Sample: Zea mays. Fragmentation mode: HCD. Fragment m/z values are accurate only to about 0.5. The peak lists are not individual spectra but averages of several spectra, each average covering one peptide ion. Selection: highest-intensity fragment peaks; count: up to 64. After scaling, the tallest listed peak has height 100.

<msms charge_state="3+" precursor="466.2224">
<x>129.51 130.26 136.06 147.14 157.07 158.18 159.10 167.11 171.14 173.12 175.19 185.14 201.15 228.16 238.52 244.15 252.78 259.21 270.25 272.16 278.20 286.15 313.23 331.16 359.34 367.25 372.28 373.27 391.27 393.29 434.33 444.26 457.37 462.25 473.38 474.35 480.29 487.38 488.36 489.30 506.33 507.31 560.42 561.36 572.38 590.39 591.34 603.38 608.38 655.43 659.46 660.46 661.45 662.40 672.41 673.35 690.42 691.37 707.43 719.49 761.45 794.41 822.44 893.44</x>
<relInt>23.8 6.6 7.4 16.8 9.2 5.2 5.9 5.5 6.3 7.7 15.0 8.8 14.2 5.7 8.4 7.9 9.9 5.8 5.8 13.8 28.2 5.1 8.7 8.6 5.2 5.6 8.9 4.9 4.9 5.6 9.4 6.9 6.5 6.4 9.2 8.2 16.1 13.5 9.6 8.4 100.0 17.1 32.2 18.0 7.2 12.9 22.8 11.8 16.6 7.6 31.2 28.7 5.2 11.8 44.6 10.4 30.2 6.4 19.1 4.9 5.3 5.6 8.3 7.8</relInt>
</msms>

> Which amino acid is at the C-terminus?
The residue is lysine (K).

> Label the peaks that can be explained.
- y1, 147.14
- y2, 278.20
- y3, 393.29
- y4, 480.29
- y5, 608.38
- y6, 707.43
- y7, 794.41
- b3, 391.27
- b4, 506.33
- b5, 603.38
- b6, 690.42
- b10++, 560.42
- y4-H2O, 462.25
- y5-H2O, 590.39
- y5-NH3, 591.34
- b2-H2O, 286.15
- b6-H2O, 672.41
- b4 isotope, 507.31
- b6-H2O isotope, 673.35
- b6 isotope, 691.37

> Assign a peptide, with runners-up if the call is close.
RFSDPSVQSDMK [almost certain, 99%]

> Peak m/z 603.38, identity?
The peak at m/z 603.38 comes from b5, that is, the first 5 residues (RFSDP), charge 1+.